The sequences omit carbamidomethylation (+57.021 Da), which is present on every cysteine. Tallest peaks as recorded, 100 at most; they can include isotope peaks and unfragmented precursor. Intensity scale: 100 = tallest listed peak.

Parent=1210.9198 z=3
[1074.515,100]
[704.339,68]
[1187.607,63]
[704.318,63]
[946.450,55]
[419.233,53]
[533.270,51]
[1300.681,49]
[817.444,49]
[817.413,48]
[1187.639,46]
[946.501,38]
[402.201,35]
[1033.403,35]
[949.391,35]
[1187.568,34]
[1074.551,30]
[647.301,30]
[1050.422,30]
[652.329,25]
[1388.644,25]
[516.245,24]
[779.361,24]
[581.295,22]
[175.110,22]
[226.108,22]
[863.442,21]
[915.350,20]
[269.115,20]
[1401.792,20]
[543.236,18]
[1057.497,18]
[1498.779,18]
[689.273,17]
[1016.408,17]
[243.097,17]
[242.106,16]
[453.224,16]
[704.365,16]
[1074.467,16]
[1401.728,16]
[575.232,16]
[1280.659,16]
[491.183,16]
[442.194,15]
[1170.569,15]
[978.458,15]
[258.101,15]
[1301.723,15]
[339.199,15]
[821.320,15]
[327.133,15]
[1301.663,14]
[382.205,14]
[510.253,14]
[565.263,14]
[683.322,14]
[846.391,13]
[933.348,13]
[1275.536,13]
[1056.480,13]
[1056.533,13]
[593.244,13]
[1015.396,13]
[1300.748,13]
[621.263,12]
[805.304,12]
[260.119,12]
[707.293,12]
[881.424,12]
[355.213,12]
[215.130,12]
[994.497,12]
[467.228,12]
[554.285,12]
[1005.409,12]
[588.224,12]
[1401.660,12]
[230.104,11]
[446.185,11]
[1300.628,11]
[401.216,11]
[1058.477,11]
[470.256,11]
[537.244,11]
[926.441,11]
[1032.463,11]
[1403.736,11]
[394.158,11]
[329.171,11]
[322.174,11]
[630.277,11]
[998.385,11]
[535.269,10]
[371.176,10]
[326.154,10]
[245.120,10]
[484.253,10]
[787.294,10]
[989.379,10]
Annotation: 419.233 -> y3 | 533.270 -> y4 | 704.339 -> y6 | 817.413 -> y7 | 946.450 -> y8 | 1074.515 -> y9 | 1187.607 -> y10 | 1300.681 -> y11 | 1401.728 -> y12 | 260.119 -> b3 | 446.185 -> b5 | 593.244 -> b6 | 707.293 -> b7 | 821.320 -> b8 | 949.391 -> b9 | 1050.422 -> b10 | 1275.536 -> b12 | 1388.644 -> b13 | 402.201 -> y3-NH3 | 516.245 -> y4-NH3 | 1056.533 -> y9-H2O | 1057.497 -> y9-NH3 | 1170.569 -> y10-NH3 | 1498.779 -> y13-NH3 | 242.106 -> b3-H2O | 575.232 -> b6-H2O | 689.273 -> b7-H2O | 1033.403 -> b10-NH3 | 339.199 -> PQL internal | 491.183 -> DFNN internal
Assignment: TSAADFNNQTPQLDQAQTLANTLIQELGNNPFR
Assignment confidence: moderate, 65%
Alternatives: TSAADFNNQTPQINQAQTLANTLIQELGNNPFR isolated at M+1, very low, 25%
Another sequence also explains some of the peaks.
Observed mass: 3629.738 Da

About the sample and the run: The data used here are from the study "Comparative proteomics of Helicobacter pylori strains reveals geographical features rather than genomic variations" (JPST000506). Sample conditions: organism: Helicobacter pylori. Digestion protease: trypsin.